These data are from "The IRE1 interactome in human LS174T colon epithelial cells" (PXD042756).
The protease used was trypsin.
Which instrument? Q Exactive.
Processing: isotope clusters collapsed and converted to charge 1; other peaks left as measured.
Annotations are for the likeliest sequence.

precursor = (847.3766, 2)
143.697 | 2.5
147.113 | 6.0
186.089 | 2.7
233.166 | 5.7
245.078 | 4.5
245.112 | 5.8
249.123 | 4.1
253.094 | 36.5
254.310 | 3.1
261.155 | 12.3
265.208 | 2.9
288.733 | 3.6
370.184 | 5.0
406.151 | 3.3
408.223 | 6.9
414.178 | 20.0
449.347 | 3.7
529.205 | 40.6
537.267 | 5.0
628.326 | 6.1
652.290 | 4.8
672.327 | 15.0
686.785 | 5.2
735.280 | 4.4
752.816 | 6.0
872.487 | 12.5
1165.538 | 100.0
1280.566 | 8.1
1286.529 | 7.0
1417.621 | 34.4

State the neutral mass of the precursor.
Taking the proton mass 1.00728 off the m/z and then multiplying by 2 gives 1692.739 Da.

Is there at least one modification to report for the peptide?
No reportable modification.

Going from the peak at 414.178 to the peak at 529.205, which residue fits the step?
The match is aspartate (D): gap 115.027, residue mass 115.027.

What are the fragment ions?
147.113 is y1; 245.078 is int. DE; 249.123 is a2; 253.094 is int. HD; 261.155 is y2; 408.223 is y3; 414.178 is b3; 529.205 is b4; 537.267 is y4; 652.290 is y5; 1165.538 is y10; 1280.566 is y11; 1286.529 is b11; 1417.621 is y12

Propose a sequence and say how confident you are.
{"FEHDPSESIDEFNK": 0.90}